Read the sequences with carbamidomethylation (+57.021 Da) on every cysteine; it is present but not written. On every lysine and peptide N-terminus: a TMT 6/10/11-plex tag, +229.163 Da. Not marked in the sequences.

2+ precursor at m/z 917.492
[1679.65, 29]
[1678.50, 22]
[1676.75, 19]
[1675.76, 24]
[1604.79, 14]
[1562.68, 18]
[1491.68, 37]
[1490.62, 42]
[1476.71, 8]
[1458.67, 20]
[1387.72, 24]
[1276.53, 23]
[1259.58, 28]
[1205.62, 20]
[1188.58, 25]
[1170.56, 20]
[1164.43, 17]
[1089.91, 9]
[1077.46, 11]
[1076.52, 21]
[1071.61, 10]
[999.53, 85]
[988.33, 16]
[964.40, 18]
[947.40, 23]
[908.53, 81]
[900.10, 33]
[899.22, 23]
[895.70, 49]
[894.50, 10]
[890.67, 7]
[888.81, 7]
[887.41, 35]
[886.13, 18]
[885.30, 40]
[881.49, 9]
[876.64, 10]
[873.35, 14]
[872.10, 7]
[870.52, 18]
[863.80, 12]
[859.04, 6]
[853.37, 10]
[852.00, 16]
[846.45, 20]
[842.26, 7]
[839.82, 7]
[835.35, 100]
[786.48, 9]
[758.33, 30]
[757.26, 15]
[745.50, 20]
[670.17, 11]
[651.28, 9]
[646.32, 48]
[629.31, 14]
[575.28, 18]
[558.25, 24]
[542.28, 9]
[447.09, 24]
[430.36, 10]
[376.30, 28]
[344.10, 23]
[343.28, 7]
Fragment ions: b1 at 344.10; y1 at 376.30; b3 at 542.28; y4 at 651.28; b4 at 670.17; b5 at 757.26; y6 at 835.35; a6 at 842.26; b6-NH3 at 853.37; b6 at 870.52; p-H2O++ at 908.53; y7-NH3 at 947.40; y7 at 964.40; b7 at 999.53; y9 at 1164.43; b12 at 1458.67; y12 at 1490.62; y12 13C at 1491.68
Best match: NPTQSLEPSMGSK (firm, 99%)
Modifications: only the fixed ones | Chemical formula: C72[13C]8H134N18[15N]2O26S | Calculated mass: 1832.9708 Da | Matched intensity: 39% | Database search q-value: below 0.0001 | Organism: Mus musculus

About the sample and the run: Species: Mus musculus. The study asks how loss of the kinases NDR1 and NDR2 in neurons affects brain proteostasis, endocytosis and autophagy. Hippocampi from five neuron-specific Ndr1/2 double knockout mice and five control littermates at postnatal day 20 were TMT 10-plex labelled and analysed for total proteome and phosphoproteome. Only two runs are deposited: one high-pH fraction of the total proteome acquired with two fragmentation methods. Conditions of this sample: strain: C57BL/6J background; material: hippocampus; time: postnatal day 20; extract: total proteome (phospho-enrichment flow-through), high-pH reversed-phase fraction; tmt mix: 5 control and 5 Ndr1/2 double knockout hippocampi; fraction: high-pH fraction 4. Digestion of the proteins employed trypsin. The fragmentation method was CID, and the measurements were made on Orbitrap Eclipse. Fragments were measured at unit resolution, so match them within 0.5 m/z.